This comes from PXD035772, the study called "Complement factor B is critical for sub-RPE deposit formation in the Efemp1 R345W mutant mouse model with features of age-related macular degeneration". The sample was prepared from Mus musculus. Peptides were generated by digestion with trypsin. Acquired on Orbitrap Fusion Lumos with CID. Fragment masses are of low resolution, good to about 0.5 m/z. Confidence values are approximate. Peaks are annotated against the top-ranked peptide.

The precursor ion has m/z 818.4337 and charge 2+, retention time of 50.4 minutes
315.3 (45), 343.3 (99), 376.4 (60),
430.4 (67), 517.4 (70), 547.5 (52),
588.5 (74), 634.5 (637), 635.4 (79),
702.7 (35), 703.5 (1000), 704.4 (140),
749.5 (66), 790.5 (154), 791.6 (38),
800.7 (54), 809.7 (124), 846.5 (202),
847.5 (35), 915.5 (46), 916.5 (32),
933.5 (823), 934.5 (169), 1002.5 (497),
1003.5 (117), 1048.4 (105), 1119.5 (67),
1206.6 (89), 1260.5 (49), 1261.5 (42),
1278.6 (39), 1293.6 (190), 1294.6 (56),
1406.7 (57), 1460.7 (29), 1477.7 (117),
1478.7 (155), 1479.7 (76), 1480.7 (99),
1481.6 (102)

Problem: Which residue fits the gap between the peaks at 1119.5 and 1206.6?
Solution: The difference is 87.1, which corresponds to serine (S), residue mass 87.0.

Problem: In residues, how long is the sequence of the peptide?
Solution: 12 residues.

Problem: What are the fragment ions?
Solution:
  703.5 b5+
  933.5 y7+
  634.5 y4+
  1002.5 b8+
  846.5 y6+
  1293.6 y11+
  934.5 y7+ isotope
  790.5 b6+
  704.4 b5+ isotope
  809.7 p-H2O++
  1003.5 b8+ isotope
  1048.4 y8+
  343.3 b1+
  1206.6 y10+
  635.4 y4+ isotope
  588.5 b4+
  517.4 b3+
  430.4 b2+
  1119.5 y9+
  749.5 y5+
  376.4 y1+
  1294.6 y11+ isotope
  547.5 y3+
  1260.5 b11+
  915.5 y7-H2O+
  315.3 a1+
  1261.5 b11+ isotope
  791.6 b6+ isotope
  847.5 y6+ isotope

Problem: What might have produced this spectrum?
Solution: [TMT6plex]-LSSADSPDSGNK[TMT6plex]
ID confidence: secure, 99%

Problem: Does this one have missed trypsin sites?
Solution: No missed sites.

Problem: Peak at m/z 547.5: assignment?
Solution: At m/z 547.5 the ion is y3+, which denotes the last 3 residues (GNK), charge 1+.